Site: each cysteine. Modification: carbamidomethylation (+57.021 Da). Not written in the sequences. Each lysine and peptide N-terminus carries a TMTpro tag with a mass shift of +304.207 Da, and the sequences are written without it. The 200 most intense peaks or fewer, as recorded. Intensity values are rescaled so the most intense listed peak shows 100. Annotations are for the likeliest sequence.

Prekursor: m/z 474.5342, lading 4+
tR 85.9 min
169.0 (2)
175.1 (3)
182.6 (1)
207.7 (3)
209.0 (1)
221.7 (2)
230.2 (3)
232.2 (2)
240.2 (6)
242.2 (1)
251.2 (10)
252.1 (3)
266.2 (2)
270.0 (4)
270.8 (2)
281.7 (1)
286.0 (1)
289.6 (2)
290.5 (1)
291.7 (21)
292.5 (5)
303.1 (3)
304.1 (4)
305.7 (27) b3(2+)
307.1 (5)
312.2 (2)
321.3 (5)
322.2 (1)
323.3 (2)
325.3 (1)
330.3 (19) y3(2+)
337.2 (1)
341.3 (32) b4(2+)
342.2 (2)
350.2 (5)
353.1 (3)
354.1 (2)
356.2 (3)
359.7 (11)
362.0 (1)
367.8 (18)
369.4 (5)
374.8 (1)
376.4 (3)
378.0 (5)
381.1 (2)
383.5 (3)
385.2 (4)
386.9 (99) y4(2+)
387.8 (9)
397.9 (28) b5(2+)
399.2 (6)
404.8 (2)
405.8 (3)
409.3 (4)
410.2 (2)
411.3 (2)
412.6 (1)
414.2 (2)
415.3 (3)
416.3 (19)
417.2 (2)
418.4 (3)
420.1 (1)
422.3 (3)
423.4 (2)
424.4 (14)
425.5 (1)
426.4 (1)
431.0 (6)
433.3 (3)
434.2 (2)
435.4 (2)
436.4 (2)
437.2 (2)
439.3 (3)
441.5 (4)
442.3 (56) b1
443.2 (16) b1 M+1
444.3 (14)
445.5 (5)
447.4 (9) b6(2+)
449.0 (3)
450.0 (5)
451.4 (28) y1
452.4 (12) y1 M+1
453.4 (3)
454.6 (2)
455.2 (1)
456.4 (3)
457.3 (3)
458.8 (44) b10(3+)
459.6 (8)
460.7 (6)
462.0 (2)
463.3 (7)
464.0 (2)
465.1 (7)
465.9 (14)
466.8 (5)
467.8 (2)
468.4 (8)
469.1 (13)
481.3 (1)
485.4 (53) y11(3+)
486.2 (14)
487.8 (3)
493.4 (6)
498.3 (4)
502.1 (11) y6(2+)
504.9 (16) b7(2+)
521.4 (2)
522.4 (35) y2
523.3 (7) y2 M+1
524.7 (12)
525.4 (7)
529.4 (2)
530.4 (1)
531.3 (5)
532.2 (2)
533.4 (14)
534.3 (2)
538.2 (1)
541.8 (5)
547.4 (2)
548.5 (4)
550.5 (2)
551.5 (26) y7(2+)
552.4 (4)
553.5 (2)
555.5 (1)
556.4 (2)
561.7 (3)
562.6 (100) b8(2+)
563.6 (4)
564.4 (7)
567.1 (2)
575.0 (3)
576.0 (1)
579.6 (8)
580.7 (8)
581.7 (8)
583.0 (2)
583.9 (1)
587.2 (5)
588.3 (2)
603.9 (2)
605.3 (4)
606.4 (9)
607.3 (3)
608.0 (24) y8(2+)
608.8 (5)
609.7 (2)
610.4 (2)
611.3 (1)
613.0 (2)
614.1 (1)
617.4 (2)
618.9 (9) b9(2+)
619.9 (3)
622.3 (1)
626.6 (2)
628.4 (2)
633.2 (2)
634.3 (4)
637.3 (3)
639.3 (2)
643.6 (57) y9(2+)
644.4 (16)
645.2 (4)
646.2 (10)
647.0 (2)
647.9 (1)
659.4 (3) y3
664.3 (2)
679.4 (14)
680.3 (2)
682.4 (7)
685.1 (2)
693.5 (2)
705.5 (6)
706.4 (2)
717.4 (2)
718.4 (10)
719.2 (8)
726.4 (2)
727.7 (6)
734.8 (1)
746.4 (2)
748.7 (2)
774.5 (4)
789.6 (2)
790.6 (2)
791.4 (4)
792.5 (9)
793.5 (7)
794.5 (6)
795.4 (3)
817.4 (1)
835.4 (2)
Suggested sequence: HPAAIVDDLHAK
Confidence: 99%
PTMs: only the fixed ones | Calculated mass: 1894.0922 Da | Mass error: +8.2 ppm | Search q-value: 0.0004 | Protein match: Bridge-like lipid transfer protein family member 1 (BLTP1, Q2LD37) | Organism: Homo sapiens | Precursor neutral mass: 1894.108 Da | Order not fixed by the main ion series: P2-A3

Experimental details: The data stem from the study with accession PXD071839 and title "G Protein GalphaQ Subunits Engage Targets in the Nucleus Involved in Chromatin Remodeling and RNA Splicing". This sample is of Homo sapiens origin. Recorded for this sample: strain: HEK293A; material: cells; extract: streptavidin pulldown of biotinylated proteins; multiplexed conditions: Galphaq(Q209L)-TurboID, Galphaq(wild type)-TurboID, TurboID-CaaX control. Protein cleavage by trypsin. The mass spectrometer used was Orbitrap Fusion, with CID as the fragmentation method. Fragments were measured at unit resolution, so match them within 0.5 m/z.